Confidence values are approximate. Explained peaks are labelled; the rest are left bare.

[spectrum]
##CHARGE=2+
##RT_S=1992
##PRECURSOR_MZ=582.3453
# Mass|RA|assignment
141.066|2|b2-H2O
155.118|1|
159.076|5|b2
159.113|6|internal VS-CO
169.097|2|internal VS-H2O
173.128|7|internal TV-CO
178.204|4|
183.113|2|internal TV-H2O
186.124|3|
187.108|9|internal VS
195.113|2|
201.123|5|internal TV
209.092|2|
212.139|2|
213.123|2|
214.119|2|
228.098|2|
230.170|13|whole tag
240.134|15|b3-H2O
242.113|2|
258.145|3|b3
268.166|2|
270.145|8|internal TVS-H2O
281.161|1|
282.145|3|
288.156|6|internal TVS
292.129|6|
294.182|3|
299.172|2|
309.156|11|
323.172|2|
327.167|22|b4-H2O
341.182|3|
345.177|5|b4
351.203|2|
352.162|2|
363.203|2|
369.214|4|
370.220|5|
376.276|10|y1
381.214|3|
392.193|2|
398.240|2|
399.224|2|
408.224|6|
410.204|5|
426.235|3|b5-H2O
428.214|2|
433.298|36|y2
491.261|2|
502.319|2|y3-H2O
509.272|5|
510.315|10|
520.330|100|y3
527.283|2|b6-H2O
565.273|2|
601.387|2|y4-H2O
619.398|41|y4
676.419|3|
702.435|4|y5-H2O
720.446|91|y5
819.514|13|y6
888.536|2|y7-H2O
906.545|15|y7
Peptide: GTVSVTVSGK[+229.1629], 99%
Modifications: a TMT 6/10/11-plex tag on K10 | Formula: C47[13C]4H91N12[15N]O17 | Precursor mass error: +0.0 ppm | Share of listed intensity explained: 79% | Bond coverage: 8 of 9 | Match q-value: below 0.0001 | Observed mass: 1162.676 Da

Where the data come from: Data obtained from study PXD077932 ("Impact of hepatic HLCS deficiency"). The sample was taken from Mus musculus. The proteins had been digested by trypsin. MS instrument: Orbitrap Fusion Lumos | fragmentation: HCD.